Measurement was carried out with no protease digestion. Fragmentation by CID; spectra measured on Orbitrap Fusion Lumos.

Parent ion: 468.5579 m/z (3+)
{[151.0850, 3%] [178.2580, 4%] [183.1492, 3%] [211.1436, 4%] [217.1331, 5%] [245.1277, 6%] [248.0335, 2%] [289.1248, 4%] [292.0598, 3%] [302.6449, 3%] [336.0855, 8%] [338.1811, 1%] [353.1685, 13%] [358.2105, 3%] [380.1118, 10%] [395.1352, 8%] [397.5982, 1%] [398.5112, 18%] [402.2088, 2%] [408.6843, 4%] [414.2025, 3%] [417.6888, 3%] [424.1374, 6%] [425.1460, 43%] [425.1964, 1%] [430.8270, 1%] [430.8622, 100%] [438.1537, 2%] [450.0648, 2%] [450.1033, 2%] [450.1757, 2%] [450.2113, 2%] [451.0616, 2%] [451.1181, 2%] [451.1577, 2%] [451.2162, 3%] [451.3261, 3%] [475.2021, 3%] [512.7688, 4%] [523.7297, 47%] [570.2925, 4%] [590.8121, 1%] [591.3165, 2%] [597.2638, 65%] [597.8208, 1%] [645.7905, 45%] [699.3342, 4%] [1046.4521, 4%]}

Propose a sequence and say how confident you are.
LPFPDETHERY, secure, 99%

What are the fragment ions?
a2 at 183.1492, b2 at 211.1436, internal PF-CO at 217.1331, internal PF at 245.1277, y4^2 at 302.6449, y2 at 338.1811, y5^2 at 353.1685, b3 at 358.2105, y9^3 at 398.5112, y6-H2O^2 at 408.6843, y6^2 at 417.6888, y10^3 at 430.8622, y7^2 at 475.2021, y8^2 at 523.7297, b5 at 570.2925, y9^2 at 597.2638, y10^2 at 645.7905, b6 at 699.3342, y8 at 1046.4521